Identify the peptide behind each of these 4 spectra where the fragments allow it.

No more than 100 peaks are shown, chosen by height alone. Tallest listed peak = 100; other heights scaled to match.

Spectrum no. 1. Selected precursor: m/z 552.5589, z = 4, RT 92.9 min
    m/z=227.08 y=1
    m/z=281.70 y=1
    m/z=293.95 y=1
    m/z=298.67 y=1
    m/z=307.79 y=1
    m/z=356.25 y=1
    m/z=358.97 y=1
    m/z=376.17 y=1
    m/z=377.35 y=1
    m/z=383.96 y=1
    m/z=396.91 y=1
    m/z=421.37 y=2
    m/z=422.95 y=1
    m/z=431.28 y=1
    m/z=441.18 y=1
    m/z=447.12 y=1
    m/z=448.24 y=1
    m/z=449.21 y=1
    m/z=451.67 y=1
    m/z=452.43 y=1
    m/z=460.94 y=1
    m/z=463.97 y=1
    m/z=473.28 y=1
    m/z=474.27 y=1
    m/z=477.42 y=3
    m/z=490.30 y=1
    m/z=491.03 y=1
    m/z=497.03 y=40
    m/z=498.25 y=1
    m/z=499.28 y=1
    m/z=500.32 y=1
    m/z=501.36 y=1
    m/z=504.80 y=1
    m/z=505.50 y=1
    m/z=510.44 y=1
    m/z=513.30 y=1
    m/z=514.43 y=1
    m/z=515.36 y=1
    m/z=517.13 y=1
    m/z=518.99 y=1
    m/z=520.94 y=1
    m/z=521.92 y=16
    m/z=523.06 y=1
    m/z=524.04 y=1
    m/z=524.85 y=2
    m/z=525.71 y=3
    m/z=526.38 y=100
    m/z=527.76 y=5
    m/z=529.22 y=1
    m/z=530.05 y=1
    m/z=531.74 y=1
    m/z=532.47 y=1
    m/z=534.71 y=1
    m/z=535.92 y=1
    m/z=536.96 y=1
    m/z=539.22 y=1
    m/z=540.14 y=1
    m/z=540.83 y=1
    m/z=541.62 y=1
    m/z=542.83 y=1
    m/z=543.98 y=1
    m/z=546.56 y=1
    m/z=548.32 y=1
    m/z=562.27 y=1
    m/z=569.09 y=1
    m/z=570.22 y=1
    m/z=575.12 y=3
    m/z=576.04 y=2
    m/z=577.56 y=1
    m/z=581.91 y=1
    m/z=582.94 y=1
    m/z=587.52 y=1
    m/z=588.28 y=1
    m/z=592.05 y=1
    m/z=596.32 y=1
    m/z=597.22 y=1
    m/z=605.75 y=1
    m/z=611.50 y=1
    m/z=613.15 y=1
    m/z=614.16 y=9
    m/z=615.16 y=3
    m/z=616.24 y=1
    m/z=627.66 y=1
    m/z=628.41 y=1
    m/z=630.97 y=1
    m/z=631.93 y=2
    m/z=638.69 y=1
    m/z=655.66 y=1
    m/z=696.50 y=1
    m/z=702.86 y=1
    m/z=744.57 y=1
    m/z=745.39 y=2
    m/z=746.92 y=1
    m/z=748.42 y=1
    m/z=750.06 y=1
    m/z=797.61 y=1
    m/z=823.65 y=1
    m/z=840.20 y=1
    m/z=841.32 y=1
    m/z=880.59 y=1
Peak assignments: 614.16: b4 | 477.42: b7++ +PEL | 527.76: b8++ +T | 615.16: b4 M+1
Rank 1: [+229.1629]-ALTVPELTQQM[+57.0215]FDAK[+229.1629]
Confidence: outside chance, 35%
Alternative assignments: none found
Neutral mass: 2206.206 Da

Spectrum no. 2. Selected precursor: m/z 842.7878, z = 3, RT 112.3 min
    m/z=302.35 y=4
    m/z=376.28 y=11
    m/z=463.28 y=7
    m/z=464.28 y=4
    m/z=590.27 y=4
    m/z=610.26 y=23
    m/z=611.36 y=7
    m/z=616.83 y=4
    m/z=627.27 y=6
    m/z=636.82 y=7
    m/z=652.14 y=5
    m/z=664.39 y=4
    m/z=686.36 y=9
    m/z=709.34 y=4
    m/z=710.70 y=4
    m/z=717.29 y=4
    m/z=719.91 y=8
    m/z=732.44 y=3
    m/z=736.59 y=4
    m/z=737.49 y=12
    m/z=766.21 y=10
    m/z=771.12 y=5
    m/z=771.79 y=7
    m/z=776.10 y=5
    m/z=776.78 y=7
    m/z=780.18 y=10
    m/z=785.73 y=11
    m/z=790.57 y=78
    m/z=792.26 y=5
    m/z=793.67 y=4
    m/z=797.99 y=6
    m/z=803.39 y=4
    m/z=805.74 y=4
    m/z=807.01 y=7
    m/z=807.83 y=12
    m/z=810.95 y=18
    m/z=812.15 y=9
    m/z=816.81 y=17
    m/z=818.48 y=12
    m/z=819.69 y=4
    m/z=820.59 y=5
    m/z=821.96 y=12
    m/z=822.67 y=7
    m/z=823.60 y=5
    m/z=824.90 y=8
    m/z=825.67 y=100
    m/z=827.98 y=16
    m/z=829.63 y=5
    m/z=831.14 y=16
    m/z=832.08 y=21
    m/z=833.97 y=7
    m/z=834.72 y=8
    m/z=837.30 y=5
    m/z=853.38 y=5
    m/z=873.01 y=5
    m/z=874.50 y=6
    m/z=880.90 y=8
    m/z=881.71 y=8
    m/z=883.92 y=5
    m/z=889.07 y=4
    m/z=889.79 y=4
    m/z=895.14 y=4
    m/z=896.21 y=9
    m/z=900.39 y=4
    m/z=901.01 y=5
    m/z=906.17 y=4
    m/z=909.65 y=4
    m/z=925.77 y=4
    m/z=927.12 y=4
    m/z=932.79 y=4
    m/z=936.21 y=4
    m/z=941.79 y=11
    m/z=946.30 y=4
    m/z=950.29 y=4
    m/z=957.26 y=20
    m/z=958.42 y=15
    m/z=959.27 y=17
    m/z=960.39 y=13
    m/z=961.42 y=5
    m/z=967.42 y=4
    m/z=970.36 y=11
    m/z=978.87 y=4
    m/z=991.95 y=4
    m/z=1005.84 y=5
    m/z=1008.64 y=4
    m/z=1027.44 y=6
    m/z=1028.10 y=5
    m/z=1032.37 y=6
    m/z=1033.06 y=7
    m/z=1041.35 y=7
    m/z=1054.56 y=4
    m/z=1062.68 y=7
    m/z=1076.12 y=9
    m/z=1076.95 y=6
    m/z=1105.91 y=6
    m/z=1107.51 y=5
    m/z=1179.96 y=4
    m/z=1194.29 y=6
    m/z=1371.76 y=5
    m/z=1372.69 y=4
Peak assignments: 376.28: y1 +K[+229.1629] | 463.28: y2 +S | 610.26: y3 +F | 709.34: y4 +V | 766.21: y5 +G | 853.38: y6 +S | 967.42: y7 +N | 785.73: y13++ | 686.36: b11++ | 780.18: b13++ +TS | 880.90: b15++ +NS | 959.27: b17++ +GV | 1076.12: b19++ +FS | 957.26: b7 or y16++ | 611.36: y3 M+1
Rank 1: [+229.1629]-AEAIDDIPFGITSNSGVFSK[+229.1629]
Confidence: probable, 90%
Alternative assignments: none found
Elemental formula: C108[13C]8H182N24[15N]2O36
Protein match: Protein disulfide-isomerase (P4hb, P09103)
Species: Mus musculus
Neutral mass: 2525.342 Da
Order taken from the database: A1-I7, P8-I11, T12-S13

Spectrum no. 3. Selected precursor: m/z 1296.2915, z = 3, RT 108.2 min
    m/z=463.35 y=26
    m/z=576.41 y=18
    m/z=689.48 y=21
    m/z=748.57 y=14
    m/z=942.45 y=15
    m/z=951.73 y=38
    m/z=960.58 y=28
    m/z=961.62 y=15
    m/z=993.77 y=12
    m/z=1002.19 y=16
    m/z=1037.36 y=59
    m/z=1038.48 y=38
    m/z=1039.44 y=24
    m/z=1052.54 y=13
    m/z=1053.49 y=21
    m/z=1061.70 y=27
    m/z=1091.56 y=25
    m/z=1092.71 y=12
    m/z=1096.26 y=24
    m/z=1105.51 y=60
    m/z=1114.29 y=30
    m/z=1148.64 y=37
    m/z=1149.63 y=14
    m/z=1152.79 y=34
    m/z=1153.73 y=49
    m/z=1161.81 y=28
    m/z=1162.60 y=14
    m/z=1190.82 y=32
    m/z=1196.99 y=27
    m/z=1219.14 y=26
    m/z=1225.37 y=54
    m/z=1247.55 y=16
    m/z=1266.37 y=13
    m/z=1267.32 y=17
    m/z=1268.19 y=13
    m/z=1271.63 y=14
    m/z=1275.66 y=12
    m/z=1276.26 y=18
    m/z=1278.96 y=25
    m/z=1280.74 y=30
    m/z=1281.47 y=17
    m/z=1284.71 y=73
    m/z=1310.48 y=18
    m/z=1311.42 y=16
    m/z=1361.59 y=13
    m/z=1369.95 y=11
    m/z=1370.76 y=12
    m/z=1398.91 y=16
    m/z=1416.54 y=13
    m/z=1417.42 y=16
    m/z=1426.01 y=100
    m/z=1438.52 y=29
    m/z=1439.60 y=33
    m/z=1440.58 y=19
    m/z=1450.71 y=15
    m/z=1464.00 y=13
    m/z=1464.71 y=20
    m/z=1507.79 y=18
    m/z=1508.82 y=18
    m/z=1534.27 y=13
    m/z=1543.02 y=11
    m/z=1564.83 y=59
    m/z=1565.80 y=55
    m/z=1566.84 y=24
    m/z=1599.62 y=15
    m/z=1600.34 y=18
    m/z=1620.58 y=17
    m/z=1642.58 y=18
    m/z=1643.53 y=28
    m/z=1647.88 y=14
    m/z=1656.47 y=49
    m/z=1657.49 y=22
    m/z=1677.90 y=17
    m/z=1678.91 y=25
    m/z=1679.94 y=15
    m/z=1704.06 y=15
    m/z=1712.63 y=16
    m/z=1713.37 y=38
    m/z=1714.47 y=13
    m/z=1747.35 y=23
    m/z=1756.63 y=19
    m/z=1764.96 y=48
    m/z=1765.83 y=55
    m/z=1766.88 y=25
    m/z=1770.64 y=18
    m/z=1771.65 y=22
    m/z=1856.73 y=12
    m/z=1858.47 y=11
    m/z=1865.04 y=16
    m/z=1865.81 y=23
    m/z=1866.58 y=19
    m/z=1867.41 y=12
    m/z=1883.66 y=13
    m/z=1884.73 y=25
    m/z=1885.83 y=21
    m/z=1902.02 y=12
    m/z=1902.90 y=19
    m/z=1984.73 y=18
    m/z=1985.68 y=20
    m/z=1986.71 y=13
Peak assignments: 463.35: y2 +SK[+229.1629] | 576.41: y3 +I | 689.48: y4 +L | 960.58: y7 +GTL | 1091.56: y8 +M | 1148.64: y9 +G | 1450.71: y13 | 1507.79: y14 +G | 1564.83: y15 +G | 1677.90: y16 +L | 1902.02: y18 +HS | 951.73: y18++ | 1002.19: y19++ +T | 1225.37: y23++ | 1426.01: y26++ +C[+57.0215]LQ | 1620.58: y29++ +NC[+57.0215]D | 1037.36: b6 | 1310.48: b8 +C[+57.0215]L | 1438.52: b9 +Q | 1642.58: b11 +GF | 1771.65: b12 +Q[+0.9840] | 1884.73: b13 +L | 1105.51: b16++ +THS | 1190.82: b18++ +LG | 1219.14: b19++ +G | 1247.55: b20++ +G | 1369.95: b23++ +TGS | 1398.91: b24++ +G | 1464.00: b25++ +M | 1543.02: b27++ +GT | 1599.62: b28++ +L | 1656.47: b29++ +L | 1275.66: y11-NH3 | 1534.27: b27-H2O++ | 1747.35: b31-H2O++ | 1856.73: a13 | 1764.96: y17 or y31++ | 961.62: y7 M+1 | 1038.48: b6 M+1 | 1092.71: y8 M+1 | 1149.63: y9 M+1 | 1311.42: b8 M+1 | 1508.82: y14 M+1 | 1565.80: y15 M+1 | 1885.83: b13 M+1
Rank 1: [+229.1629]-EC[+57.0215]ENC[+57.0215]DC[+57.0215]LQGFQ[+0.9840]LTHSLGGGTGSGMGTLLISK[+229.1629]
Confidence: favoured, 75%
Alternative assignments: [+229.1629]-EC[+57.0215]EN[+0.9840]C[+57.0215]DC[+57.0215]LQGFQLTHSLGGGTGSGMGTLLISK[+229.1629], outside chance, 10%; [+229.1629]-EC[+57.0215]ENC[+57.0215]DC[+57.0215]LQ[+0.9840]GFQLTHSLGGGTGSGMGTLLISK[+229.1629], outside chance, 5%
Too few site-determining ions to place the modification firmly.
Protein match: Tubulin beta-3 chain (Tubb3, Q9ERD7)
Species: Mus musculus
Neutral mass: 3885.853 Da

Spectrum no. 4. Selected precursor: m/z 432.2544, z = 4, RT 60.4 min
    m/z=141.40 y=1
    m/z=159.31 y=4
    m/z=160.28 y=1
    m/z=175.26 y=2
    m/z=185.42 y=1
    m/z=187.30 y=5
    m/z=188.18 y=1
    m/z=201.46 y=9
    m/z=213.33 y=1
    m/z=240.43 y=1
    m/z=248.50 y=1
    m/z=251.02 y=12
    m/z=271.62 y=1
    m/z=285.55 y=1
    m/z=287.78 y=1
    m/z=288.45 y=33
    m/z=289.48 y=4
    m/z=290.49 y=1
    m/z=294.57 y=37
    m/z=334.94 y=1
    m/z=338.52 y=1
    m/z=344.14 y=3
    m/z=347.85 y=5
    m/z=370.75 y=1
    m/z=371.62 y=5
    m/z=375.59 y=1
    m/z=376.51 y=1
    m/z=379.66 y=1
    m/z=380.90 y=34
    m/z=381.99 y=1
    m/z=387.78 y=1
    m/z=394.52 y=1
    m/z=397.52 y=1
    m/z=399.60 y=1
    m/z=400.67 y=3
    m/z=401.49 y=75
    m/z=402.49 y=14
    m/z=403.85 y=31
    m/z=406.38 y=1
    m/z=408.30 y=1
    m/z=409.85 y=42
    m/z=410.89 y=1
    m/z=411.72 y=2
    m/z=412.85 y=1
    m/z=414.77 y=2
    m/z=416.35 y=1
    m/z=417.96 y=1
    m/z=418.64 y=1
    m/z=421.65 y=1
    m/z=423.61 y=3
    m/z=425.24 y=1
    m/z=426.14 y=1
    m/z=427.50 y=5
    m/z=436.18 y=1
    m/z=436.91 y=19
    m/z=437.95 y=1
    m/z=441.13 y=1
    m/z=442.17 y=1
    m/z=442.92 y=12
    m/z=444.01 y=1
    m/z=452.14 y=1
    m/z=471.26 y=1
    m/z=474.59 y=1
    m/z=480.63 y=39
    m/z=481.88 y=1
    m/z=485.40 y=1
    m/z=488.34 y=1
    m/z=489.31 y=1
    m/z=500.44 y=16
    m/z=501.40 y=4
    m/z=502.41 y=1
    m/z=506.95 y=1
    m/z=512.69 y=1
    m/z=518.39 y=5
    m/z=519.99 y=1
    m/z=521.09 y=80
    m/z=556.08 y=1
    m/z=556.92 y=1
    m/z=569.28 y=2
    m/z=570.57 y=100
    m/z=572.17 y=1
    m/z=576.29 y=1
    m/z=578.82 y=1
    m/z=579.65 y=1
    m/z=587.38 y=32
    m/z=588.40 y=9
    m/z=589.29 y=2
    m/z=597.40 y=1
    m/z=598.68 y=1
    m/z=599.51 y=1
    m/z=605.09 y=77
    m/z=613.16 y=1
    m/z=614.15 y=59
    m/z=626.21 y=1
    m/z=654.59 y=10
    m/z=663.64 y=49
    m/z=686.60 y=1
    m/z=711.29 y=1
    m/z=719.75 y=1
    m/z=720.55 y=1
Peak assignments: 175.26: y1 +R | 288.45: y2 +L | 401.49: y3 +L | 201.46: y3++ | 500.44: y4 +V | 251.02: y4++ | 587.38: y5 +S | 294.57: y5++ | 344.14: y6++ +V | 403.85: b4++ | 521.09: b6++ +YA | 570.57: b7++ +V | 380.90: b7+++ | 614.15: b8++ +S | 409.85: b8+++ | 663.64: b9++ +V | 442.92: b9+++ | 480.63: b10+++ +L | 605.09: b8-H2O++ | 654.59: b9-H2O++ | 402.49: y3 M+1 | 501.40: y4 M+1 | 588.40: y5 M+1
Rank 1: [+229.1629]-RH[+57.0215]PEYAVSVLLR
Confidence: favoured, 65%
Alternative assignments: none found
Neutral mass: 1724.988 Da

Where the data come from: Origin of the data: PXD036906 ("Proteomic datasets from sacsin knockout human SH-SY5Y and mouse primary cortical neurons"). Organism of origin: Mus musculus. Cleavage enzyme: trypsin. Fragment ions were generated by CID. Low-resolution MS/MS; allow 0.5 m/z on fragment masses.